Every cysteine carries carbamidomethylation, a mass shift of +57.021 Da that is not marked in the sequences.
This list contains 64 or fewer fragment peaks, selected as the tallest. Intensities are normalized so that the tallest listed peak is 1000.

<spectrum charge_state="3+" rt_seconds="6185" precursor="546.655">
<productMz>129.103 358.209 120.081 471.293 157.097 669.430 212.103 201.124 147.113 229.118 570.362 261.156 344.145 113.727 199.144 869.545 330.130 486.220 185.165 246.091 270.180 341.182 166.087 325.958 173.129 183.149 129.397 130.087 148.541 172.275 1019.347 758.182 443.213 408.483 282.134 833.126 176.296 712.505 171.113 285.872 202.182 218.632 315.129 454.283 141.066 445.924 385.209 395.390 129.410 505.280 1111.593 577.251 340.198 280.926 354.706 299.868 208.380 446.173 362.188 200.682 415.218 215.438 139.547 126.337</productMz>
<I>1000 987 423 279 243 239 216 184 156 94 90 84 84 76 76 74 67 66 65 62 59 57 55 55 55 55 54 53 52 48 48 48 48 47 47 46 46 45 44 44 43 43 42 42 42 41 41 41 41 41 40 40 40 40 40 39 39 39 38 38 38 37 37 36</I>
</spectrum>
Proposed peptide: GVIDDVVASIVVLPNK (0.99)
Formula: C74H128N18O23 | Calculated monoisotopic mass: 1636.9400 Da | Explained intensity: 65% | Bonds covered: 10 of 15 | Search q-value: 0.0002 | Observed mass: 1636.943 Da
Peak annotations:
129.103 → a(2)
130.087 → y(1)-NH3
147.113 → y(1)
157.097 → b(2)
171.113 → internal-VA
173.129 → internal-SI-CO
199.144 → internal-VV
201.124 → internal-SI
212.103 → internal-PN
229.118 → internal-ID
261.156 → y(2)
270.180 → b(3)
330.130 → internal-DDV
340.198 → y(3)-H2O
341.182 → y(3)-NH3
344.145 → internal-IDD
358.209 → y(3)
385.209 → b(4)
443.213 → internal-VIDD
471.293 → y(4)
570.362 → y(5)
669.430 → y(6)
869.545 → y(8)

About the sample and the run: Proteolytic enzyme: trypsin. The instrument was Q Exactive.